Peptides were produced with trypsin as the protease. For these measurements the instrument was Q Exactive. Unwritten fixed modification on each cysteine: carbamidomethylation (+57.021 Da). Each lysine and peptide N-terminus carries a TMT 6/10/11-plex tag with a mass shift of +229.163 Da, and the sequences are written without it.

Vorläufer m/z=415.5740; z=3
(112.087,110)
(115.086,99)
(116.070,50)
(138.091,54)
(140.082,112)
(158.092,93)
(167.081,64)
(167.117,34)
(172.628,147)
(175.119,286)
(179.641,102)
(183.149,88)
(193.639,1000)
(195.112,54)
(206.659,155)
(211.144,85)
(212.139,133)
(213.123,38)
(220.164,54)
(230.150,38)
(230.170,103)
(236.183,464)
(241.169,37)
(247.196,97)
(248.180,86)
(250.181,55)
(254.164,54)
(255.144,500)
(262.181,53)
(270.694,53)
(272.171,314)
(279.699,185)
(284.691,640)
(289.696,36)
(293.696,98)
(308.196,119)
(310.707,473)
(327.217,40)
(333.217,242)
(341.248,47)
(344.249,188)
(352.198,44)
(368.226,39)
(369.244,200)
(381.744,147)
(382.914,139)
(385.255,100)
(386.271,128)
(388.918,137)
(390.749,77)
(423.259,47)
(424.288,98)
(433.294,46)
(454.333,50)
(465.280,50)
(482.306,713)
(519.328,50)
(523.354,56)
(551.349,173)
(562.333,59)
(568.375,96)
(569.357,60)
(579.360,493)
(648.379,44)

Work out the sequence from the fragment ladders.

In neutral form, the 3+ precursor at m/z 415.5740 has a mass of 1243.700 Da.

y ions in order from the C-terminus, measured from water plus a proton (19.018):
y1 116.070: +97.052 = P
y2 272.171: +156.101 = R
y3 385.255: +113.084 = L/I
y4 482.306: +97.051 = P
y5 579.360: +97.054 = P
Interval from the last y ion to the full peptide (MH+): 665.35 = a gap (residues unknown)

So far the sequence reads (665.35 Da)PPLRP, with masses in place of the unread parts. Each L may be isoleucine.

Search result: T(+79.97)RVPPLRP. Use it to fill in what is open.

(+229.16)-T(+79.97)RV weighs 665.346, for the gap of 665.35.
Its calculated mass is 1243.700 Da, and the precursor gives 1243.700.

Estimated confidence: 0.95
Alternatives: RT(+79.97)VPPLRP: 0.05
Assignments for the first candidate:
- 116.070: y(1)
- 272.171: y(2)
- 385.255: y(3)
- 482.306: y(4)
- 579.360: y(5)
- 255.144: y(2)-NH3
- 368.226: y(3)-NH3
- 465.280: y(4)-NH3
- 562.333: y(5)-NH3
- 568.375: b(3)-H3PO4
- 284.691: b(3)-H3PO4(2+)
- 333.217: b(4)-H3PO4(2+)
- 381.744: b(5)-H3PO4(2+)
- 382.914: precursor-H3PO4(3+)
- 308.196: internal PPL
- 112.087: R-NH3 immonium
- 230.170: whole tag